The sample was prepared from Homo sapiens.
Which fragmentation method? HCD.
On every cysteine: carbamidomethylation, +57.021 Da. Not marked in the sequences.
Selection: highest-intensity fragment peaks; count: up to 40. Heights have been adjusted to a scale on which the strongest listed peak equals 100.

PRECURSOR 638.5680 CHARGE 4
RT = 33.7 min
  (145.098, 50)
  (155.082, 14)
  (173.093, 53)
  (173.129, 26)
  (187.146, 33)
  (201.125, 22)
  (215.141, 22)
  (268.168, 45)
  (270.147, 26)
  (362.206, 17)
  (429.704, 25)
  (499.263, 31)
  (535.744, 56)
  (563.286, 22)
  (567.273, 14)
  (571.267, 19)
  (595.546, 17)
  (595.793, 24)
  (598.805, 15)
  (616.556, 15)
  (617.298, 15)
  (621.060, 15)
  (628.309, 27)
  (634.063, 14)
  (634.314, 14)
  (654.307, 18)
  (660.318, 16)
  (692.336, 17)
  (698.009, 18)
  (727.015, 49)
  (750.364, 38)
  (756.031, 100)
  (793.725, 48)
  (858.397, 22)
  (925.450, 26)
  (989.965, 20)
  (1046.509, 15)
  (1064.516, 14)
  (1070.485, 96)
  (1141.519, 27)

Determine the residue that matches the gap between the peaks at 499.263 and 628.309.
Gap of 129.046 observed, consistent with residue mass 129.043 for glutamate (E).

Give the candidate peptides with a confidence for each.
{"ATLSSLESKDHLQAPDTEEHNTK": 0.99}

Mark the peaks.
m/z 756.03: y20^3+
m/z 1070.49: y9
m/z 535.74: y9^2+
m/z 173.09: b2
m/z 145.10: a2
m/z 727.02: y19^3+
m/z 793.73: y21^3+
m/z 268.17: b3-H2O
m/z 187.15: int TL-CO
m/z 499.26: y4
m/z 1141.52: y10
m/z 628.31: y5
m/z 925.45: y16^2+
m/z 173.13: int LS-CO
m/z 429.70: y7^2+
m/z 595.79: y21^4+ M+1
m/z 858.40: y7
m/z 201.13: int LS
m/z 215.14: int TL
m/z 989.97: y17^2+
m/z 571.27: y10^2+
m/z 698.01: y18^3+
m/z 362.21: y3
m/z 595.55: y21^4+
m/z 660.32: y17^3+
m/z 617.30: y16^3+
m/z 1046.51: y18^2+
m/z 634.31: precursor-NH3^4+
m/z 634.06: precursor-H2O^4+
m/z 155.08: b2-H2O
m/z 567.27: y20^4+